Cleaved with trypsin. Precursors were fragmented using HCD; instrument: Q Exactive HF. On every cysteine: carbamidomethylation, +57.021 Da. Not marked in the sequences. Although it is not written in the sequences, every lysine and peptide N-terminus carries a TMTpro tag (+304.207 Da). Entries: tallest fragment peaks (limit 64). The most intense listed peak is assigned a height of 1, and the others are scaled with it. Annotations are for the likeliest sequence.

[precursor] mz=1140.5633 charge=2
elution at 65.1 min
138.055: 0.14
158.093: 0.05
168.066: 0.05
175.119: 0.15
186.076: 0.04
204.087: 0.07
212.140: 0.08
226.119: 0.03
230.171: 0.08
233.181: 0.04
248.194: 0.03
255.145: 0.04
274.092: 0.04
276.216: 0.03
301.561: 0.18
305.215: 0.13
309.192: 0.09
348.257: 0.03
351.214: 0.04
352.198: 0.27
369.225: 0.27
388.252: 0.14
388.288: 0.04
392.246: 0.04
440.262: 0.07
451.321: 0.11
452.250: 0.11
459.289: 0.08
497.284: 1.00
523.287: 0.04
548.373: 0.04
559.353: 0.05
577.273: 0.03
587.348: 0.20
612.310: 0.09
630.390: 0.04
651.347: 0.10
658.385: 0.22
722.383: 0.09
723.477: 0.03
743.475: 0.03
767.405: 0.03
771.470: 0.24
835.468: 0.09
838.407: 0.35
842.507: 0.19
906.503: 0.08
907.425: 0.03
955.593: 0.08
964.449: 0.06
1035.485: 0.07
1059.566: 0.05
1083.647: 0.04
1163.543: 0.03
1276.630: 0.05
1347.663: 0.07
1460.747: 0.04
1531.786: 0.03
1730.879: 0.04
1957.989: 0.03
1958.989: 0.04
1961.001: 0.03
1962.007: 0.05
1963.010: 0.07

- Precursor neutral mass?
  Evaluating 2 × (m/z − 1.00728) gives 2279.112 Da.

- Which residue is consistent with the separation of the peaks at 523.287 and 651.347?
  The separation is 128.060, consistent with glutamine (Q) at residue mass 128.059.

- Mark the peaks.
  y1 (175.12); y3 (369.23); y4 (440.26); y5 (497.28); y6 (612.31); y8 (838.41); b1 (452.25); b2 (523.29); b3 (651.35); b4 (722.38); b5 (835.47); b6 (906.50); y1-NH3 (158.09); y2-NH3 (255.15); y3-H2O (351.21); y3-NH3 (352.20); y9-H3PO4 (907.43); y10-H3PO4 (964.45); y11-H3PO4 (1035.49); y12-H3PO4 (1163.54); y13-H3PO4 (1276.63); y14-H3PO4 (1347.66); y15-H3PO4 (1460.75); y16-H3PO4 (1531.79); y18-H3PO4 (1730.88); b2-CH4SO (459.29); b3-CH4SO (587.35); b4-CH4SO (658.39); b5-CH4SO (771.47); b6-CH4SO (842.51); b7-CH4SO (955.59); b8-CH4SO (1083.65); internal-GAP (226.12); tag ion (305.22)

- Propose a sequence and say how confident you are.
  M[+15.9949]AQALALQAGS[+79.9663]PEDGAPPR, probability 0.90

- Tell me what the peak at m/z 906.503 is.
  m/z 906.503 is identified as b6, representing the first 6 residues (MAQALA), charge 1+.